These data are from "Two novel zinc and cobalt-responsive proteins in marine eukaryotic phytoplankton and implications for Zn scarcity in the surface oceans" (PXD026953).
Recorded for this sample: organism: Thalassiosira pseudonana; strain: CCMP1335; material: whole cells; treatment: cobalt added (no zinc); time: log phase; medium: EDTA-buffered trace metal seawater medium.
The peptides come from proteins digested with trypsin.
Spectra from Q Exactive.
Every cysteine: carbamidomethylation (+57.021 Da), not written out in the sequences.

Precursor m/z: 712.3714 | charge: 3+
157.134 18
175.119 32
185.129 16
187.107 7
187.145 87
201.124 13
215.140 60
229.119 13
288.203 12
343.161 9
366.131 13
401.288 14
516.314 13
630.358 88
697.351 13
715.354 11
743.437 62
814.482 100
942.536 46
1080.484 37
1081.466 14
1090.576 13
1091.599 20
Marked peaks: 175.12 y1 +R, 288.20 y2 +L, 401.29 y3 +L, 516.31 y4 +D, 630.36 y5 +N, 743.44 y6 +I, 814.48 y7 +A, 942.54 y8 +Q, 215.14 b2 +TL, 1080.48 b11, 697.35 b8-H2O, 187.15 a2, 157.13 internal-AI-CO, 185.13 internal-AI, 201.12 internal-DL-CO, 229.12 internal-DL, 343.16 internal-IND, 366.13 internal-YSD
Top candidate: TLIGGSGEYSDLQAINDLLR - high, 99%
Molecular formula: C92H151N25O33
Precursor mass error: +0.8 ppm
Bond coverage: 10 of 19
Protein: Proteasome subunit beta (PSB_3, B8LBU0)
Location: 76-95
Observed mass: 2134.092 Da
Order not shown by the fragments: T1-L2, I3-D11